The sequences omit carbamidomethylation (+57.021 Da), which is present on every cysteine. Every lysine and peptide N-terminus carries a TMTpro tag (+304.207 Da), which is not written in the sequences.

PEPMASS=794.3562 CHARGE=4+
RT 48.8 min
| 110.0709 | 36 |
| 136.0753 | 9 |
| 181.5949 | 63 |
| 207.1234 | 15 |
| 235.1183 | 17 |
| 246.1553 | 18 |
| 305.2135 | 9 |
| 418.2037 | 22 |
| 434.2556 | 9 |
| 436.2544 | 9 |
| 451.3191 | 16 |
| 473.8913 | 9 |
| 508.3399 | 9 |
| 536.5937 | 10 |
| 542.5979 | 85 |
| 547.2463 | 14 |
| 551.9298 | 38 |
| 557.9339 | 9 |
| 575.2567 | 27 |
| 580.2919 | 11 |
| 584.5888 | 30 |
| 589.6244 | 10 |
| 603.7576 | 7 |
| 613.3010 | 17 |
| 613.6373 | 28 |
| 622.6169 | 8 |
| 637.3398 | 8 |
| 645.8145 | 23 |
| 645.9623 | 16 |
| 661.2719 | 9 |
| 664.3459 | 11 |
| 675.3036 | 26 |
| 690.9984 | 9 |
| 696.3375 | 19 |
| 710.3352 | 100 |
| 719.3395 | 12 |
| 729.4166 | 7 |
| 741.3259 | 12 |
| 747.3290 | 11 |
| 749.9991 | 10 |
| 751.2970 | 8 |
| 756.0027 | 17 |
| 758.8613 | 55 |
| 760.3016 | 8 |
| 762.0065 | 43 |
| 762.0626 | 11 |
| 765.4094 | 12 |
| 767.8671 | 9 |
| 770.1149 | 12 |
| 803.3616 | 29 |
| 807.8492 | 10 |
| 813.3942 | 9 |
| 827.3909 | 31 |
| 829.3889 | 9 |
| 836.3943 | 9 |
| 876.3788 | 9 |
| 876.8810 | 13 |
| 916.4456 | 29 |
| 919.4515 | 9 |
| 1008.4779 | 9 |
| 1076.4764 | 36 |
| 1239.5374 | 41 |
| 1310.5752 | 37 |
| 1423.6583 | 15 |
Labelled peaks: 110.0709 -> imm. H | 136.0753 -> imm. Y | 207.1234 -> int(PH-28) | 235.1183 -> int(PH) | 246.1553 -> y2 | 305.2135 -> tag ion | 418.2037 -> y4 | 434.2556 -> b1 | 547.2463 -> y5 | 584.5888 -> b12^3 | 645.8145 -> b9-98^2 | 645.9623 -> b14^3 | 664.3459 -> b3 | 675.3036 -> y6 | 710.3352 -> b10-98^2 | 758.8613 -> b11-98^2 | 803.3616 -> y7 | 807.8492 -> b11^2 | 827.3909 -> b12-98^2 | 829.3889 -> y14^2 | 876.3788 -> b12^2 | 876.8810 -> b12^2+i | 916.4456 -> y8 | 919.4515 -> b14-98^2 | 1008.4779 -> b6 | 1076.4764 -> y9 | 1239.5374 -> y10 | 1310.5752 -> y11 | 1423.6583 -> y12
Candidate: ETETQDRGS[+79.9663]EPHLAYCLQQEGDRA - 75% / ETET[+79.9663]QDRGSEPHLAYCLQQEGDRA - 15% / ET[+79.9663]ETQDRGSEPHLAYCLQQEGDRA - 5%
Protein's organism: Mus musculus | Precursor neutral mass: 3173.396 Da

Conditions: Taxonomy: Mus musculus. Experimental condition: strain: Collaborative Cross strains (mixed in multiplex); material: heart; treatment: fasted 6 hours; extract: Fe-NTA phosphopeptide enrichment; multiplexed samples: male and female mice of 58 Collaborative Cross strains plus pooled reference. The proteins underwent trypsin digestion. Method used for fragmentation: HCD.